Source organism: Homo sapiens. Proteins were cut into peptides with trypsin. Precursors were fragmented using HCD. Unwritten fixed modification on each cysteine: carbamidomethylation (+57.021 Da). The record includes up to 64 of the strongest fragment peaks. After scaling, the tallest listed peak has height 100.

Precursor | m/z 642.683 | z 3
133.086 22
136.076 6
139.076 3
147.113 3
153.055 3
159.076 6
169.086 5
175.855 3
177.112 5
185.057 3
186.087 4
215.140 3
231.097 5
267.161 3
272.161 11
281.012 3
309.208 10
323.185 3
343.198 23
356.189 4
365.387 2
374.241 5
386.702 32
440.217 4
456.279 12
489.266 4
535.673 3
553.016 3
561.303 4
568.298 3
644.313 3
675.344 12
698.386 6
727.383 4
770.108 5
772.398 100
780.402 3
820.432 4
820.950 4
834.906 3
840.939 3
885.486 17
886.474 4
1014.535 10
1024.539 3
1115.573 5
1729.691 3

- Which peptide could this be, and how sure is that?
  SAIAIQGGLTELPWDGGLK [99%]

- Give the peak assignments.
  147.113: y1, 159.076: b2, 186.087: int. QG, 215.140: int. LT, 231.097: int. TE, 272.161: b3, 343.198: b4, 374.241: y4, 386.702: y7++, 456.279: b5, 489.266: y5, 675.344: y6, 698.386: b8, 772.398: y7, 885.486: y8, 1014.535: y9, 1024.539: b11-NH3, 1115.573: y10

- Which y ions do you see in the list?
  y1, y4, y5, y6, y7, y8, y9 and y10.